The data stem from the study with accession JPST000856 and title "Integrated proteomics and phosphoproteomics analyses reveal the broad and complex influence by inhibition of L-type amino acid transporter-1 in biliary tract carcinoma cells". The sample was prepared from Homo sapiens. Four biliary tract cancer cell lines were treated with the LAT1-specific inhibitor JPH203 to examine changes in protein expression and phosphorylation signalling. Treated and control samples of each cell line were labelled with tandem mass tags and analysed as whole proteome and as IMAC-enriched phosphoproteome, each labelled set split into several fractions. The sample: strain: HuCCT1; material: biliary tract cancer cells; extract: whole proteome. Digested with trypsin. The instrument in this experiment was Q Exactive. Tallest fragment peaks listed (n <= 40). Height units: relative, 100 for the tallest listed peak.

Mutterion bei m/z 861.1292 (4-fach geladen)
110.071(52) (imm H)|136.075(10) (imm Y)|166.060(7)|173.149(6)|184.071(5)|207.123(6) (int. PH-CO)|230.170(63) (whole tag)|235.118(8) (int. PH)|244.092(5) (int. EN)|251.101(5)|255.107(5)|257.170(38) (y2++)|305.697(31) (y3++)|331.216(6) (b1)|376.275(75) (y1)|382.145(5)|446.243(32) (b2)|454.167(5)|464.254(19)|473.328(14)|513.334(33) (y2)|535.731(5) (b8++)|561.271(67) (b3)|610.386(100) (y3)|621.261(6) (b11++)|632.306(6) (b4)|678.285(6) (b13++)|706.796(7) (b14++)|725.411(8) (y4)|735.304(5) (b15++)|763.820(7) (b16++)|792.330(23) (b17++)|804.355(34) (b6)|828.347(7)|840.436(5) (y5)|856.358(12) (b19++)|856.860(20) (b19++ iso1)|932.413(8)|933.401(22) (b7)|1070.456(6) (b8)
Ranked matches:
#1 [TMT6plex]-TDN[Deamidated]AGDQ[Deamidated]HGGGGGGGGGAGAAGGGGGGENYDDPHK[TMT6plex]	0.99
Modifications: a TMT 6/10/11-plex tag on the N-terminus, deamidation on N3, deamidation on Q7 and a TMT 6/10/11-plex tag on K35
Chemical formula: C132[13C]8H207N43[15N]2O57
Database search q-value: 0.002
From protein: Heterogeneous nuclear ribonucleoprotein L (HNRNPL, P14866)
Protein positions: 63-97
Organism: Homo sapiens
Neutral mass: 3440.488 Da
Residues whose order the peaks leave open: G5-D6, A18-G19, A20-Y30